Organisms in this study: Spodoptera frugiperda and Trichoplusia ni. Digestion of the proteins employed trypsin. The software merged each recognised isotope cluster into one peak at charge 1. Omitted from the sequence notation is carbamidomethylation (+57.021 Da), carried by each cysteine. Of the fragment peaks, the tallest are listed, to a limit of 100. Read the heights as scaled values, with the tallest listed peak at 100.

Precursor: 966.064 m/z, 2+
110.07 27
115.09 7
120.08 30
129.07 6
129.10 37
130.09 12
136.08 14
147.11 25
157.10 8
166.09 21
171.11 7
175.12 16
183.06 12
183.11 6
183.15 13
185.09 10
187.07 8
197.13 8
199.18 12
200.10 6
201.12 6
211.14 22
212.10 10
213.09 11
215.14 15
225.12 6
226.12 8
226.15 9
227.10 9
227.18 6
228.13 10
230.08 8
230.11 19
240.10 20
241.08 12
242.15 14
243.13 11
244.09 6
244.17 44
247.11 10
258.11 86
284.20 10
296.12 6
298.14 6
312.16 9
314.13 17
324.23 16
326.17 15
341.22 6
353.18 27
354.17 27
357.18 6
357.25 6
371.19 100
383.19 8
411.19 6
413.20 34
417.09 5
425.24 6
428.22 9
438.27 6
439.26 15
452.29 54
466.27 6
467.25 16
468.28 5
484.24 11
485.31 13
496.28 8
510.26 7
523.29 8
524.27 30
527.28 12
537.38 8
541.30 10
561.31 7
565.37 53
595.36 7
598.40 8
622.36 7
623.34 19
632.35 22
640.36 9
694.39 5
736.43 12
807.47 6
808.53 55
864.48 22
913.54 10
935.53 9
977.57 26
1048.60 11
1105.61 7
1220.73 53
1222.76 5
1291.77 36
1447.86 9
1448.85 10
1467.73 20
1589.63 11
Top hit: QELIGVAPSEVPLIQIPK (near certain)
Modifications: none; Molecular formula: C89H151N21O26; Monoisotopic mass: 1930.1139 Da; Matched intensity: 65%; Bonds covered: 12 of 17; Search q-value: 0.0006; Neutral mass: 1930.113 Da
Interpreted peaks: y1-H2O 129.10, y1-NH3 130.09, y1 147.11, internal GV 157.10, internal IG 171.11, internal PL-CO 183.15, internal PS 185.09, internal VP 197.13, internal LI-CO 199.18, internal PL 211.14, internal EL-CO 215.14, internal EL-H2O 225.12, y2-H2O 226.15, internal LI 227.18, internal GVA 228.13, a2 230.11, b2-H2O 240.10, b2-NH3 241.08, internal IQ 242.15, internal EL 243.13, y2 244.17, b2 258.11, internal LIG 284.20, internal PLI 324.23, internal EVP 326.17, internal IGVA 341.22, b3-H2O 353.18, b3-NH3 354.17, y3 357.25, b3 371.19, internal EVPL 439.26, internal PLIQ 452.29, b4-H2O 466.27, b4-NH3 467.25, y4-NH3 468.28, y4 485.31, internal PSEVP 510.26, b5-H2O 523.29, b5-NH3 524.27, b5 541.30, internal PLIQI 565.37, y5 598.40, b6-H2O 622.36, b6-NH3 623.34, b6 640.36, b7-NH3 694.39, y7 808.53, y11 1220.73, y12 1291.77, y14 1447.86